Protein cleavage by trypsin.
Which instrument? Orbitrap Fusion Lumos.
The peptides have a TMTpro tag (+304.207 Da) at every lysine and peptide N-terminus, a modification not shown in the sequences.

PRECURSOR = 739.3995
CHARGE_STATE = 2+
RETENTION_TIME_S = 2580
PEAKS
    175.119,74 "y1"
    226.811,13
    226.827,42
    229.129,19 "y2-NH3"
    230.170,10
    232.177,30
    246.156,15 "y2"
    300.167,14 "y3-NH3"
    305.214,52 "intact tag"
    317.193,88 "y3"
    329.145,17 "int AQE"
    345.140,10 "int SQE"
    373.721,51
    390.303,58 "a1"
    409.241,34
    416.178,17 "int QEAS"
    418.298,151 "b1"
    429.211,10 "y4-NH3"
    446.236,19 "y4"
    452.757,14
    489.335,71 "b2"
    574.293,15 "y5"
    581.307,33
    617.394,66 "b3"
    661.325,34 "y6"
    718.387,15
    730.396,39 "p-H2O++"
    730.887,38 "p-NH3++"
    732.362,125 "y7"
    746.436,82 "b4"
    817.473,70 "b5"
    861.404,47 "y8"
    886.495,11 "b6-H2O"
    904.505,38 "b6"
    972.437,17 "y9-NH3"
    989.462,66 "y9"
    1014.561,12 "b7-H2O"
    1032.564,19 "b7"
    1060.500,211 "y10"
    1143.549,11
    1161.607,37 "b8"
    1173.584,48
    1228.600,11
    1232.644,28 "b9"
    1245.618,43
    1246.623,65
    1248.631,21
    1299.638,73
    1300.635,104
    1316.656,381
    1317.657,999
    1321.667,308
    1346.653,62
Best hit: LAQEASQEAAR, probability 99%
PTMs: only the fixed ones | Formula: C55[13C]7H105N17[15N]2O22 | Monoisotopic mass: 1476.7857 Da | Precursor error: -0.9 ppm | Intensity explained: 40% | Bond coverage: 10 of 10 | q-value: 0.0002 | Order not fixed by the main ion series: none